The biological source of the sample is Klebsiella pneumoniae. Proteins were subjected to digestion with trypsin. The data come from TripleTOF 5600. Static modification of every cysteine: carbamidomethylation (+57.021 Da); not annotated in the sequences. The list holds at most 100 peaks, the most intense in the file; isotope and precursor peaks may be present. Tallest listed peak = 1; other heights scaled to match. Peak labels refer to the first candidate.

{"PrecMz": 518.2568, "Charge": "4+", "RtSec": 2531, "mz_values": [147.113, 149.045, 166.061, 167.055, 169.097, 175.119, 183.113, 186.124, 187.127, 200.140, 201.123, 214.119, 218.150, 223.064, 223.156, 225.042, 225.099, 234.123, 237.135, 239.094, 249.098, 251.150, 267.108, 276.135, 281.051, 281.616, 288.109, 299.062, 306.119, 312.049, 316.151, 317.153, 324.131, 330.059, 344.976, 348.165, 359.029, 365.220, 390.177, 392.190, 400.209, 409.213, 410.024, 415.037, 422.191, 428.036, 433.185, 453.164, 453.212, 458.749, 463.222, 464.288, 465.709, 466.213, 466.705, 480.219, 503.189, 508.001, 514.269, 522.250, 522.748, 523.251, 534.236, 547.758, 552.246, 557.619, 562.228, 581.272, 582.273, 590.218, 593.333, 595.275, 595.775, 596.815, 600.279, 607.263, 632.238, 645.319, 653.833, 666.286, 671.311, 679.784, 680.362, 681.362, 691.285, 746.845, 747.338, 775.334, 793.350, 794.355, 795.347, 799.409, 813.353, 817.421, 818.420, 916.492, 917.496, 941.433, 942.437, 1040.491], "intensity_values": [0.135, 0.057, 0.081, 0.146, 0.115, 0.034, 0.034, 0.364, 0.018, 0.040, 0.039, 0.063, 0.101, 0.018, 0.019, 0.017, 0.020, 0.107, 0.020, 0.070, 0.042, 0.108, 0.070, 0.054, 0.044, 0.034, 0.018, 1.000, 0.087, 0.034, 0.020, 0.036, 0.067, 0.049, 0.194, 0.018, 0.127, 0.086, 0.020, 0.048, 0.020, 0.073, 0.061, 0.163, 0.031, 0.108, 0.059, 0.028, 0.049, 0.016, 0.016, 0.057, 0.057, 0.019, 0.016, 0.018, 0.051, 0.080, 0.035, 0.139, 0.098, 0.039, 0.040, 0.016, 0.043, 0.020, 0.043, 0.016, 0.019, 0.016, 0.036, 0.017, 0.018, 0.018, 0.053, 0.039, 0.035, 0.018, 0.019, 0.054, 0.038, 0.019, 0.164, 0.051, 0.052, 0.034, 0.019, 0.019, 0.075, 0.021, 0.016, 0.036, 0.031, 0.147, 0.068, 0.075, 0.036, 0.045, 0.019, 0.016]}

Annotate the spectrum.
147.113 is y1 | 218.150 is y2 | 365.220 is y3 | 183.113 is y3(2+) | 464.288 is y4 | 593.333 is y5 | 680.362 is y6 | 817.421 is y7 | 409.213 is y7(2+) | 916.492 is y8 | 458.749 is y8(2+) | 557.619 is y14(3+) | 214.119 is b2 | 666.286 is b6 | 200.140 is y2-18 | 201.123 is y2-17 | 799.409 is y7-18 | 400.209 is y7-18(2+) | 514.269 is y9-17(2+) | 795.347 is b14-17(2+) | 186.124 is a2 | 306.119 is internal GEH-18 | 316.151 is internal SEV | 324.131 is internal GEH | 390.177 is internal NFQ | 453.212 is internal VHSE | 463.222 is internal SEVF | 480.219 is internal HEVN | 187.127 is a2 iso1 | 681.362 is y6 iso1 | 818.420 is y7 iso1 | 917.496 is y8 iso1

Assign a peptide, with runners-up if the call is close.
NVGEHEVNFQVHSEVFAK (high, 99%)

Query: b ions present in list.
b2 and b6.

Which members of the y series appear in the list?
y1, y2, y3, y4, y5, y6, y7, y8 and y14.

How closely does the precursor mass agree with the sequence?
The mass error is +0.7 ppm, as the calculated m/z is 518.2564.